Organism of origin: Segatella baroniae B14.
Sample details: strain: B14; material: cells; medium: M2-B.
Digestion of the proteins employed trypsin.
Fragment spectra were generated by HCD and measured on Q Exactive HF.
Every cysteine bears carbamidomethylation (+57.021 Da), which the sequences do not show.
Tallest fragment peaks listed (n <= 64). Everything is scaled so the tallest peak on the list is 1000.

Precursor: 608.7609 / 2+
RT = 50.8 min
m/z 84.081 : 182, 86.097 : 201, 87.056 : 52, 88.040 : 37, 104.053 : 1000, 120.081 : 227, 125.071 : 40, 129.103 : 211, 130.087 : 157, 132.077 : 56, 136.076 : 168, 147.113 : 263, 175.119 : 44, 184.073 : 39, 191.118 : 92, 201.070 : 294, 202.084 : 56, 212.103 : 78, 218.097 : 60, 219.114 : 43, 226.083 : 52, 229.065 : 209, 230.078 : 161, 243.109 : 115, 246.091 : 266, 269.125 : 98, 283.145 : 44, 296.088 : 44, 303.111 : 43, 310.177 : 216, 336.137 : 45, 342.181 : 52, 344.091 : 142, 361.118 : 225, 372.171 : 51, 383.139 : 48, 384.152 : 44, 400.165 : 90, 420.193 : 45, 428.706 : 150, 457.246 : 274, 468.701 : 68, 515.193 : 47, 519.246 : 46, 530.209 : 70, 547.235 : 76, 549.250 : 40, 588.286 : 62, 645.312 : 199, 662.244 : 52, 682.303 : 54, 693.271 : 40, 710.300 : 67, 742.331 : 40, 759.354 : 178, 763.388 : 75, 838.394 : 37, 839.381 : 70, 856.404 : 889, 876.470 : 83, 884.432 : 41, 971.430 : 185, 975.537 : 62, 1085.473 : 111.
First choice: MNDPNGMFYK [very strong]
PTMs: none; Monoisotopic mass: 1215.5053 Da; Precursor error: +1.6 ppm; Bond coverage: 9 of 9; From protein: Fructan beta-(2,6)-fructosidase (sacC, D8DUL1); Protein positions: 160-169; Organism: Segatella baroniae; Cleavage: one end was not made by the enzyme; Order not shown by the fragments: none
Fragment matches: imm(M) at 104.053; y7 at 856.404; y3 at 457.246; b2 at 246.091; y1 at 147.113; imm(F) at 120.081; b3 at 361.118; y2 at 310.177; y1-H2O at 129.103; b2-NH3 at 229.065; y5 at 645.312; y8 at 971.430; imm(K-NH3) at 84.081; y6 at 759.354; imm(Y) at 136.076; int ND at 230.078; y1-NH3 at 130.087; y7^2+ at 428.706; b3-NH3 at 344.091; y9 at 1085.473; int PNG at 269.125; int PNGM at 400.165; int PN at 212.103; int PNGMF at 547.235; y7-NH3 at 839.381; int PNGMFY at 710.300; y4 at 588.286; a2 at 218.097; int ND-CO at 202.084; imm(N) at 87.056; y7-NH3^2+ at 420.193; int GMF at 336.137; int DPNG at 384.152; int NGM at 303.111; y6-NH3 at 742.331; imm(D) at 88.040